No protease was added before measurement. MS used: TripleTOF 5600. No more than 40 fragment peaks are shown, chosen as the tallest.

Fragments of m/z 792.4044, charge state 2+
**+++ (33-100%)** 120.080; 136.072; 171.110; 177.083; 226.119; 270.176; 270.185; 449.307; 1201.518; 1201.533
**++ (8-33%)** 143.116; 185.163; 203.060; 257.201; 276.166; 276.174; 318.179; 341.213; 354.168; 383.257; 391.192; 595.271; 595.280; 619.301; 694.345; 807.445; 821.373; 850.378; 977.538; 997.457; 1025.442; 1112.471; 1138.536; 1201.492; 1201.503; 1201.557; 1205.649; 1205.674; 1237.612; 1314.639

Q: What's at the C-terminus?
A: A (alanine).

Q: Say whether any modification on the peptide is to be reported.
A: No.

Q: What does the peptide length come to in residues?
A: 15 residues in total.

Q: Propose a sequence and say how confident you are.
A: VAVIGFFKDVESDSA
ID confidence: near certain, 99%
Close rivals: n/a

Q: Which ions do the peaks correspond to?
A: Imm-F at 120.080, a2+ at 143.116, b2+ at 171.110, b3+ at 270.185, int IGF at 318.179, y8+ at 850.378, b9+ at 977.538, y9+ at 997.457, y11+ at 1201.533, b11+ at 1205.649, y12+ at 1314.639

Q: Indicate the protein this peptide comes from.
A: Protein disulfide-isomerase (P4HB, P07237), residues 155 to 169.